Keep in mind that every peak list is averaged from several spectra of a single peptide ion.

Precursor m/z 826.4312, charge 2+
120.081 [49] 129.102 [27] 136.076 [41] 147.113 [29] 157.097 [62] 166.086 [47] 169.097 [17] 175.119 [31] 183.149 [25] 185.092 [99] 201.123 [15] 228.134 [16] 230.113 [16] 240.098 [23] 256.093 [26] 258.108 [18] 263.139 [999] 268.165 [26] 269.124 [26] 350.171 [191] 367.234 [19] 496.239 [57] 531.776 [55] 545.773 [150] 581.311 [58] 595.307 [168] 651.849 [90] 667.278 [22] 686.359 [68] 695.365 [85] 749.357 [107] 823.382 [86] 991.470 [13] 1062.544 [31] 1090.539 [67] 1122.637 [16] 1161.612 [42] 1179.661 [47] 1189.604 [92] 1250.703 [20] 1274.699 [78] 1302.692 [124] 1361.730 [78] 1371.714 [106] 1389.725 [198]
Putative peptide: GSEQAGHRPAVVLSPF
P(correct): 99%
Share of listed intensity explained: 89% | Organism: Escherichia coli | Order not shown by the fragments: G1-Q4, P9-A10
Peak identities: y1 (166.09), y2 (263.14), y3 (350.17), y10 (1122.64), y11 (1179.66), y12 (1250.70), b7 (667.28), b8 (823.38), b10 (991.47), b10 2+ (496.24), b11 (1090.54), b11 2+ (545.77), b12 (1189.60), b12 2+ (595.31), b13 (1302.69), b13 2+ (651.85), b14 (1389.73), b14 2+ (695.37), y13-NH3 (1361.73), b3-H2O (256.09), b14-H2O (1371.71), b14-H2O 2+ (686.36), a11 (1062.54), a12 (1161.61), a13 (1274.70), SP-CO internal (157.10), PA internal (169.10), SP internal (185.09), LS internal (201.12), EQ-CO internal (230.11), EQ-H2O internal (240.10), EQ internal (258.11), PAV internal (268.17), PAVV internal (367.23), F immonium (120.08)

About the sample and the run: Sample from Escherichia coli. The technique used to fragment the peptides was HCD.